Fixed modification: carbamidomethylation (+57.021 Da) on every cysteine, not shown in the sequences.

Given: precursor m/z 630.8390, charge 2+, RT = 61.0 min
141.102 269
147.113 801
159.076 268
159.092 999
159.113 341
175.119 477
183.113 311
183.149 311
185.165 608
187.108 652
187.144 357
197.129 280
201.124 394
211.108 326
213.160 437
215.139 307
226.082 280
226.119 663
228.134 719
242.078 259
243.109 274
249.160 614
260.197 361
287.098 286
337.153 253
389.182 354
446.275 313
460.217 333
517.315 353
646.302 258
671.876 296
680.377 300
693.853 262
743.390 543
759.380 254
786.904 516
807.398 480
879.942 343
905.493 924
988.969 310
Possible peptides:
#1 INQPQYAWLK (prob. 0.99)
Mods: none
Monoisotopic mass: 1259.6663 Da
Precursor error: -2.2 ppm
Matched intensity: 38%
Cleavages seen: 7 of 9
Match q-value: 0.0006
From protein: Alpha-aminoadipic semialdehyde dehydrogenase (ALDH7A1, A0A9L0R3Y5)
Position in protein: 61-70
Measured neutral mass: 1259.663 Da
Termini: one end was not made by the enzyme
Residues the ladder does not order: I1-N2, P4-Q5
Peak labels: immonium W (159.092), y7 (905.493), y1 (147.113), b2 (228.134), y2 (260.197), PQY internal (389.182), y4 (517.315), PQYA internal (460.217), b2-NH3 (211.108), y3 (446.275), y5 (680.377), PQYAW internal (646.302), PQYAWL internal (759.380)

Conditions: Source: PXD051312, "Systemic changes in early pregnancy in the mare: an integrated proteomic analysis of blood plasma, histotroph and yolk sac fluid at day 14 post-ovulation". Origin (species): Equus caballus. The study examines systemic proteome changes in early equine pregnancy by comparing blood plasma from pregnant and non-pregnant Thoroughbred mares at day 14 after ovulation. Plasma results were aligned with proteomes of uterine fluid (histotroph) and conceptus yolk sac fluid from 14-day pregnant mares. Enzyme used for proteolysis: trypsin. Ion dissociation was performed by HCD.